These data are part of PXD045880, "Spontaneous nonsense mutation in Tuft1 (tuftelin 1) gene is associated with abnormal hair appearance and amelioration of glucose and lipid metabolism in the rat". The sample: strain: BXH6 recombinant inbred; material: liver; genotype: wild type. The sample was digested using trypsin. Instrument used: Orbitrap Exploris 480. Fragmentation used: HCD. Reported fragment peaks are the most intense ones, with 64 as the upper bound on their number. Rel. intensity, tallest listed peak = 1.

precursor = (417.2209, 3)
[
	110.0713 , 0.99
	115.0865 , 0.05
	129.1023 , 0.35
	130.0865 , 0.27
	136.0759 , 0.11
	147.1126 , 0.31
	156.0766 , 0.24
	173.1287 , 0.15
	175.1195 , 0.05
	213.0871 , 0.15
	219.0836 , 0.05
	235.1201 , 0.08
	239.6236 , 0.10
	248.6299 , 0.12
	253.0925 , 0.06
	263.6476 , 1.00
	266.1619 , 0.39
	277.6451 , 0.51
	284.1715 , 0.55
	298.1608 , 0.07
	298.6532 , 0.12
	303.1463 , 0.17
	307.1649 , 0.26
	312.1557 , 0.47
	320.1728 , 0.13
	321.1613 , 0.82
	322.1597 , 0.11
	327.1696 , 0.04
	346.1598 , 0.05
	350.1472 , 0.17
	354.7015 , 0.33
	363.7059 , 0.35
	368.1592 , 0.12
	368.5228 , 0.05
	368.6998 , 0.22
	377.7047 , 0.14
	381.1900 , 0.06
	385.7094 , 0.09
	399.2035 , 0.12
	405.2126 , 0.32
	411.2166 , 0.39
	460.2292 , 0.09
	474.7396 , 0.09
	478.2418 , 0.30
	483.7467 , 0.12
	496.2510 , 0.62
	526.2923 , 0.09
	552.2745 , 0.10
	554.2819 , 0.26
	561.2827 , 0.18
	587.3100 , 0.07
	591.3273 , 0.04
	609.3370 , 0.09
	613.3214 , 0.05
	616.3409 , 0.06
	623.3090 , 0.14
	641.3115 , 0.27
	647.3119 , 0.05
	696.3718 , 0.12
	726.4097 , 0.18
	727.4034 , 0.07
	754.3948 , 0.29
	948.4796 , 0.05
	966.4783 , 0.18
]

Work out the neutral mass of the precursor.
1248.641 Da, found by subtracting 1.00728 from the m/z and multiplying the difference by 3.

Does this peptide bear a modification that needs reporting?
Nope.

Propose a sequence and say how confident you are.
{"YRPHSLPDHK": "99%"}

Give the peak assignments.
y1	147.1126
y2	284.1715
y3	399.2035
y4	496.2510
y4²⁺	248.6299
y5	609.3370
y6	696.3718
b2	320.1728
b4	554.2819
b4²⁺	277.6451
b5	641.3115
b5²⁺	321.1613
b6	754.3948
b6²⁺	377.7047
b8	966.4783
b8²⁺	483.7467
b9²⁺	552.2745
y1-H2O	129.1023
y1-NH3	130.0865
y2-H2O	266.1619
y3-H2O	381.1900
y4-H2O	478.2418
y4-H2O²⁺	239.6236
y5-H2O	591.3273
b2-NH3	303.1463
b5-H2O	623.3090
b5-H2O²⁺	312.1557
b6-H2O²⁺	368.6998
b8-H2O	948.4796
b8-H2O²⁺	474.7396
a4	526.2923
a5	613.3214
a6	726.4097
prec-H2O³⁺	411.2166
int(PD)	213.0871
int(PH)	235.1201
int(DH)	253.0925
int(PDH)	350.1472
int(PHSLPD)	647.3119
immonium H	110.0713
immonium Y	136.0759

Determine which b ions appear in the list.
b2, b4, b5, b6, b8 and b9.

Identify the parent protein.
Tissue alpha-L-fucosidase (Fuca1, P17164), residues 279 to 288.